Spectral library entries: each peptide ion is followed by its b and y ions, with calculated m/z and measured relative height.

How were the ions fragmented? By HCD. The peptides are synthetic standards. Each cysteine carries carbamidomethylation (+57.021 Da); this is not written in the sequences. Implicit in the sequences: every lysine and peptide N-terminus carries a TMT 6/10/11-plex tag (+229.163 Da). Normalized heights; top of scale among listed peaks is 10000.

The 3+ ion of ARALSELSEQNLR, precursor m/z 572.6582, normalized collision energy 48
[175.119:10000] "y1"
[229.158:4700] "b2 2+"
[264.676:700] "b3 2+"
[288.203:1700] "y2"
[301.207:2100] "b1"
[321.218:600] "b4 2+"
[364.734:1200] "b5 2+"
[402.246:1200] "y3"
[429.256:6899] "b6 2+"
[457.308:600] "b2"
[485.798:2100] "b7 2+"
[528.346:400] "b3"
[529.314:2400] "b8 2+"
[530.305:2700] "y4"
[593.835:1200] "b9 2+"
[641.430:100] "b4"
[657.864:400] "b10 2+"
[659.347:1000] "y5"
[746.379:2600] "y6"
[857.504:1200] "b6"
[859.463:1100] "y7"
[988.506:300] "y8"
[1075.538:700] "y9"
[1186.663:300] "b9"
[1188.622:200] "y10"
[1259.659:200] "y11"

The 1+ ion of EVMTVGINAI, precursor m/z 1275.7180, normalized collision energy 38
[359.213:10000] "b1"
[458.281:8501] "b2"
[589.322:8701] "b3"
[690.369:7700] "b4"
[789.438:2900] "b5"
[846.459:5498] "b6"
[959.543:900] "b7"
[1073.586:1000] "b8"

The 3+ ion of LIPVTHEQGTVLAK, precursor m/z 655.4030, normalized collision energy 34
[343.254:1600] "b1"
[376.276:4199] "y1"
[445.787:4299] "b6 2+"
[447.313:7500] "y2"
[456.338:4399] "b2"
[473.300:200] "y7 2+"
[510.308:10000] "b7 2+"
[553.391:200] "b3"
[560.397:9702] "y3"
[574.337:7598] "b8 2+"
[602.848:4399] "b9 2+"
[606.351:2000] "y9 2+"
[652.460:3301] "b4"
[653.372:3000] "b10 2+"
[656.875:800] "y10 2+"
[659.465:4900] "y4"
[702.906:2000] "b11 2+"
[753.507:7100] "b5"
[754.935:1500] "y12 2+"
[759.448:1899] "b12 2+"
[760.513:2200] "y5"
[794.967:300] "b13 2+"
[811.477:400] "y13 2+"
[817.534:6802] "y6"
[890.566:1100] "b6"
[945.593:3601] "y7"
[1019.609:700] "b7"
[1074.636:2200] "y8"
[1211.695:200] "y9"

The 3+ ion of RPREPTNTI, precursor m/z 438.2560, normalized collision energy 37
[132.102:2800] "y1"
[193.639:700] "b1 2+"
[233.150:1801] "y2"
[320.216:2700] "b3 2+"
[347.193:100] "y3"
[384.738:1600] "b4 2+"
[386.271:900] "b1"
[433.264:700] "b5 2+"
[464.248:100] "y8 2+"
[483.788:1899] "b6 2+"
[540.809:10000] "b7 2+"
[591.333:500] "b8 2+"
[639.425:100] "b3"
[927.489:200] "y8"

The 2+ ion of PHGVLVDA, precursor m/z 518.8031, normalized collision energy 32
[205.082:1700] "y2"
[304.150:500] "y3"
[310.690:7998] "b4 2+"
[367.232:10000] "b5 2+"
[416.766:900] "b6 2+"
[464.282:800] "b2"
[474.279:3501] "b7 2+"
[521.303:1500] "b3"
[620.372:4600] "b4"
[733.456:3601] "b5"
[832.524:800] "b6"

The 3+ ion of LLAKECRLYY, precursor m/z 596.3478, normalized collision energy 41
[182.081:2688] "y1"
[343.254:9678] "b1"
[345.145:1827] "y2"
[442.820:7417] "b4 2+"
[456.338:6235] "b2"
[507.342:10000] "b5 2+"
[527.375:3655] "b3"
[587.357:5806] "b6 2+"
[614.330:1505] "y4"
[666.353:2473] "y8 2+"
[722.895:3547] "y9 2+"
[774.360:7202] "y5"
[903.403:2043] "y6"
[1331.698:1183] "y8"
[1444.782:860] "y9"

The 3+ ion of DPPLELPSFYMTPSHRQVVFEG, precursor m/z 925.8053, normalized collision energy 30
[345.197:4199] "b1"
[352.150:900] "y3"
[442.250:1400] "b2"
[578.299:1600] "y10 2+"
[628.823:700] "y11 2+"
[652.387:1700] "b4"
[781.429:8101] "b5"
[834.447:700] "y7"
[894.513:10000] "b6"
[941.451:1899] "y16 2+"
[1058.538:1100] "y9"
[1078.598:1100] "b8"
[1155.591:6401] "y10"
[1212.633:900] "b19 2+"
[1216.109:800] "y21 2+"
[1225.667:1100] "b9"
[1256.638:2500] "y11"
[1387.679:1801] "y12"
[1550.742:1000] "y13"